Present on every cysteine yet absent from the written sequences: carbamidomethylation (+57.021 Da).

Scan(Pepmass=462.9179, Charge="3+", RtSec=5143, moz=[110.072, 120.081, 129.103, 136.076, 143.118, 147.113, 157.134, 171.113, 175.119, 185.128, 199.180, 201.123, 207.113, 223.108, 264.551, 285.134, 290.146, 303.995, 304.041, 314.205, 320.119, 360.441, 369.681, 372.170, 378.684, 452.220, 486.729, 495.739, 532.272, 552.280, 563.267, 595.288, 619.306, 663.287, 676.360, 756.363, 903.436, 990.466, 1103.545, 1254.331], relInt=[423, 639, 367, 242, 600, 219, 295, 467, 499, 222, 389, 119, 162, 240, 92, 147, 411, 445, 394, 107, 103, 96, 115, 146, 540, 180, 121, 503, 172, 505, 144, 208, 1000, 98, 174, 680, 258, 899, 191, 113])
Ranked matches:
#1 VAIISFHSLEDR, secure
Elemental formula: C62H99N17O19
Calculated monoisotopic mass: 1385.7303 Da
Error: +1.1 ppm
Explained intensity: 72%
Bonds covered: 9 of 11
Organism: Helicobacter cinaedi
Order taken from the database: V1-A2, L9-E10
Annotated peaks:
110.07 imm H
120.08 imm F
143.12 a2+
157.13 AI-CO internal
171.11 b2+
175.12 y1+
185.13 AI internal
201.12 IS internal
285.13 FH internal
290.15 y2+
369.68 y6-H2O++
372.17 SFH internal
378.68 y6++
452.22 y7++
486.73 y8-H2O++
495.74 y8++
532.27 y4+
552.28 y9++
619.31 y5+
756.36 y6+
903.44 y7+
990.47 y8+
1103.55 y9+

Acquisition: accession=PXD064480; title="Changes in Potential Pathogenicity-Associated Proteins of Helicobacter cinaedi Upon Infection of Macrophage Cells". The sample was prepared from Helicobacter cinaedi CCUG 18818 = ATCC BAA-847. Conditions of this sample: strain: ATCC BAA-847. The proteins had been digested by trypsin. Instrument for these spectra: Q Exactive HF.